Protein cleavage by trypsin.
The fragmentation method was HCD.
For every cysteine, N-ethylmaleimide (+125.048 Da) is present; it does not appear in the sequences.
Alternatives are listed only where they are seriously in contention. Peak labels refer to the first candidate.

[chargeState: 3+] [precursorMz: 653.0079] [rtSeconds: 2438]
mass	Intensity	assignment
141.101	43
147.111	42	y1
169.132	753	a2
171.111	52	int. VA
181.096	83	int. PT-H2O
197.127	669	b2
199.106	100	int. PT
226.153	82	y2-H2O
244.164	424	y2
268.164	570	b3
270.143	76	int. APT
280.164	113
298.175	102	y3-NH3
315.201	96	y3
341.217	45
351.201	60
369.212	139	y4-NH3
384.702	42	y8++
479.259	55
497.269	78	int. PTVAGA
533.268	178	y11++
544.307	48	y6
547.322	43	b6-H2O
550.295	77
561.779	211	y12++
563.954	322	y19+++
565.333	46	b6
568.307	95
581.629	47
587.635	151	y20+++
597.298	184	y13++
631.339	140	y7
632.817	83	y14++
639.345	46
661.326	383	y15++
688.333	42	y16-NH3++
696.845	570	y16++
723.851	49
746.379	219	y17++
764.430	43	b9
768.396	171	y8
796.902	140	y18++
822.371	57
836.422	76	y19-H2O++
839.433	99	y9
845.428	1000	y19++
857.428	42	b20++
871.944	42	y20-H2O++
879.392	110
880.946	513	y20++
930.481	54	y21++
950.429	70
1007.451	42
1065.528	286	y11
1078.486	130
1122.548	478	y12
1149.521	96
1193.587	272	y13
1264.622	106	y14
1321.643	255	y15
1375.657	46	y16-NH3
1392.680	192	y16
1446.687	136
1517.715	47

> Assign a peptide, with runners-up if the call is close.
PVAPTVAGAAGPEAHSSAAAPK
Reliability: 0.99